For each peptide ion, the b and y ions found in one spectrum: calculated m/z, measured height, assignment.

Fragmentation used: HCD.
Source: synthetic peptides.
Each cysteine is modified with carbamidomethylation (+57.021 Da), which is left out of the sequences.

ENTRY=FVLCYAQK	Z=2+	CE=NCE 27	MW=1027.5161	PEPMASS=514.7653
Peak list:
[147.113,30] [y1]
[247.144,310] [b2]
[275.171,40] [y2]
[346.208,40] [y3]
[360.228,20] [b3]
[391.697,90] [y6²⁺]
[441.231,10] [y7²⁺]
[509.272,100] [y4]
[669.302,260] [y5]
[782.387,999] [y6]
[881.455,90] [y7]
//

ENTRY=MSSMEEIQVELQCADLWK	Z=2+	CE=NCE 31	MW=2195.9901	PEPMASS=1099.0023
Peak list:
[147.113,160] [y1]
[219.080,220] [b2]
[306.112,350] [b3]
[333.192,539] [y2]
[437.152,50] [b4]
[446.276,290] [y3]
[561.303,360] [y4]
[566.195,200] [b5]
[632.340,240] [y5]
[695.237,400] [b6]
[792.371,599] [y6]
[808.322,170] [b7]
[920.429,380] [y7]
[936.380,220] [b8]
[1033.514,569] [y8]
[1035.448,140] [b9]
[1162.556,999] [y9]
[1261.625,729] [y10]
[1389.683,639] [y11]
[1502.767,280] [y12]
[1631.810,150] [y13]
//

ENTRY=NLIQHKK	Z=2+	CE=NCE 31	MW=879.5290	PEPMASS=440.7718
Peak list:
[147.113,130] [y1]
[228.134,470] [b2]
[275.208,140] [y2]
[327.208,110] [y5²⁺]
[341.218,140] [b3]
[383.750,230] [y6²⁺]
[412.267,290] [y3]
[469.277,10] [b4]
[540.325,280] [y4]
[606.336,30] [b5]
[653.409,999] [y5]
[734.431,50] [b6]
[766.493,70] [y6]
//